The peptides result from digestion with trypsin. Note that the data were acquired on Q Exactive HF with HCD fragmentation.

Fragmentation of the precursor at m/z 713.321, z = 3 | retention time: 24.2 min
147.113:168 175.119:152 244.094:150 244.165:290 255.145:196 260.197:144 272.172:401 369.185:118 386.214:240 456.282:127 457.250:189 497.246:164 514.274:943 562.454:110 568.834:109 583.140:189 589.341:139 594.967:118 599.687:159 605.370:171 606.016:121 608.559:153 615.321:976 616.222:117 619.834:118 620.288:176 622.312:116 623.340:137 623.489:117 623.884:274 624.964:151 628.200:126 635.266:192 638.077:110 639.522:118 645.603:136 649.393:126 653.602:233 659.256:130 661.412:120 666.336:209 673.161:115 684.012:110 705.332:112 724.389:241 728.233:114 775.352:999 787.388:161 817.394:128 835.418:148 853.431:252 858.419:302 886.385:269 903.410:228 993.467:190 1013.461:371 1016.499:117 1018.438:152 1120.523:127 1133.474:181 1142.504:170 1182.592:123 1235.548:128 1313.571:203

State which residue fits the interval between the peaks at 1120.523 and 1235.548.
It works out to 115.025, which fits aspartate (D) (residue mass 115.027).

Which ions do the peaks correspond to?
y1 +R: 175.119
y2 +P: 272.172
y3 +N: 386.214
y4 +A: 457.250
y5 +G: 514.274
y6 +T: 615.321
y7 +C(cam): 775.352
y8 +Q: 903.410
y9 +D: 1018.438
y10 +D: 1133.474
b4: 456.282
b7 +SED: 787.388
b8 +A: 858.419
b10 +FD: 1120.523
b11 +D: 1235.548
y2-NH3: 255.145
y3-NH3: 369.185
y5-NH3: 497.246
y8-NH3: 886.385
internal DQ: 244.094

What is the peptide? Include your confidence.
* VDKLSEDAFDDQC(cam)TGANPR (0.99)

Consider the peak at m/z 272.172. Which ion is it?
The m/z 272.172 peak is y2, meaning the last 2 residues (PR), charge 1+.